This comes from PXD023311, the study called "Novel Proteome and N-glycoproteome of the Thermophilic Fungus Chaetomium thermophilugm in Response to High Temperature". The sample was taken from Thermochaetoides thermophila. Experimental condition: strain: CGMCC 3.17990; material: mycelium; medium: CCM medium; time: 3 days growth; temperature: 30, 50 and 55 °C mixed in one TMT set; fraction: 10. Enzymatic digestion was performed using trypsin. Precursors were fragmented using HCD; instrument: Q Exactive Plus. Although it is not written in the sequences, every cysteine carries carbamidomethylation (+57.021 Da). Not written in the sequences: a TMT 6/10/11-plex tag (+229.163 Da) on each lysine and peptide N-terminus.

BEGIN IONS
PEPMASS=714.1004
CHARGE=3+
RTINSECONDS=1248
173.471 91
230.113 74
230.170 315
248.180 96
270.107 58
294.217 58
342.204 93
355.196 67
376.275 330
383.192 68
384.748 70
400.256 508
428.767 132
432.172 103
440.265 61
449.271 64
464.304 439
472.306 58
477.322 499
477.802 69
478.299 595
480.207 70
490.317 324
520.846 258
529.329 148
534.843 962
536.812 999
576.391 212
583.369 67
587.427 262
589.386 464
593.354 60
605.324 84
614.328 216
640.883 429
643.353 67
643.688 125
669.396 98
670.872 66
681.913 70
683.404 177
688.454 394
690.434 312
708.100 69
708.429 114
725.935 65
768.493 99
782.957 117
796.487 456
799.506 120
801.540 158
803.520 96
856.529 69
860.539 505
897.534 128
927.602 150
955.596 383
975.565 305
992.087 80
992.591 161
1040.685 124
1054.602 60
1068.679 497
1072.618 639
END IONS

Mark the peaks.
230.170: tag ion, 270.107: int(PDG), 294.217: b(1)++, 376.275: y(1), 383.192: int(LPN(deam)G), 400.256: b(3)++, 428.767: b(4)++, 477.322: y(2), 478.299: b(5)++, 534.843: b(6)++, 536.812: y(8)++, 576.391: y(3), 583.369: b(7)++, 587.427: b(1), 593.354: y(9)++, 640.883: b(8)++, 669.396: b(9)++, 690.434: y(4), 708.100: precursor-H2O+++, 708.429: precursor-NH3+++, 725.935: b(10)++, 782.957: b(11)++, 799.506: b(3), 803.520: y(5), 856.529: b(4), 860.539: y(6), 927.602: a(5), 955.596: b(5), 975.565: y(7), 1040.685: a(6), 1054.602: y(8)-H2O, 1068.679: b(6), 1072.618: y(8)

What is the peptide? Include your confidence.
1. KPDGVLPN(deam)GLNVTK | near certain

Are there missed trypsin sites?
No, none.

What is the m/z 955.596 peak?
Peak m/z 955.596 -> b(5): the first 5 residues (KPDGV), charge 1+.

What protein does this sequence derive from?
Glycogen [starch] synthase (CTHT_0028430, G0S7Q3, Chaetomium thermophilum), residues 263 to 276.

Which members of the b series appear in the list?
b1, b3, b4, b5, b6, b7, b8, b9, b10 and b11.